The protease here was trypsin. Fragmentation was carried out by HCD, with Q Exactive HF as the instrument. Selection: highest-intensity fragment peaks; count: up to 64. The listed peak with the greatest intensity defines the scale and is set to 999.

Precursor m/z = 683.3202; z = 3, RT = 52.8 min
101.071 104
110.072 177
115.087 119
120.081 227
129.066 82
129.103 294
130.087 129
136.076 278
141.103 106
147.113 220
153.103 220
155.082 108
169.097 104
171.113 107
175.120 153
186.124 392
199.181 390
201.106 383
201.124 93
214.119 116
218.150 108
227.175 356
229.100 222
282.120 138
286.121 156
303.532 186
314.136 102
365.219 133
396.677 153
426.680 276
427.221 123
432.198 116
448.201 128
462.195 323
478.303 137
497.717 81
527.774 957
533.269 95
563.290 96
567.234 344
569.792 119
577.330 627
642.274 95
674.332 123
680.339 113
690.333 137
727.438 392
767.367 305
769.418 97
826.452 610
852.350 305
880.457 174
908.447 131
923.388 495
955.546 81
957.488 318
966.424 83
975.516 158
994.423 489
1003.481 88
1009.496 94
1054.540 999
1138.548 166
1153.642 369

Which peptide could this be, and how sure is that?
SGHPGMPMGAAPMGYQLFAK
Confidence: 90%

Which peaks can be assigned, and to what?
- Q immonium, 101.07
- H immonium, 110.07
- F immonium, 120.08
- int(GA), 129.07
- y1-H2O+, 129.10
- y1-NH3+, 130.09
- Y immonium, 136.08
- int(AP-CO), 141.10
- y1+, 147.11
- int(PG), 155.08
- int(AP), 169.10
- int(MP-CO), 201.11
- y2-NH3+, 201.12
- y2+, 218.15
- int(MP), 229.10
- b3+, 282.12
- int(PGM), 286.12
- y3+, 365.22
- b9++, 426.68
- b10++, 462.20
- y4+, 478.30
- b11++, 497.72
- y9++, 527.77
- y10++, 563.29
- b6+, 567.23
- int(PMGYQL), 690.33
- y6+, 769.42
- y7+, 826.45
- b9+, 852.35
- b10+, 923.39
- y8+, 957.49
- a11+, 966.42
- b11+, 994.42
- y9+, 1054.54

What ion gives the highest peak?
The signal at m/z 1054.540 is annotated y9+: the last 9 residues (PMGYQLFAK), charge 1+.

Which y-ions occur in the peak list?
y1, y2, y3, y4, y6, y7, y8, y9 and y10.

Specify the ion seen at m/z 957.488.
The ion y8+ gives the peak at m/z 957.488; it corresponds to the last 8 residues (MGYQLFAK), charge 1+.

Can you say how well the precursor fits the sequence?
Error in ppm: -4.4 (calculated m/z 683.3232).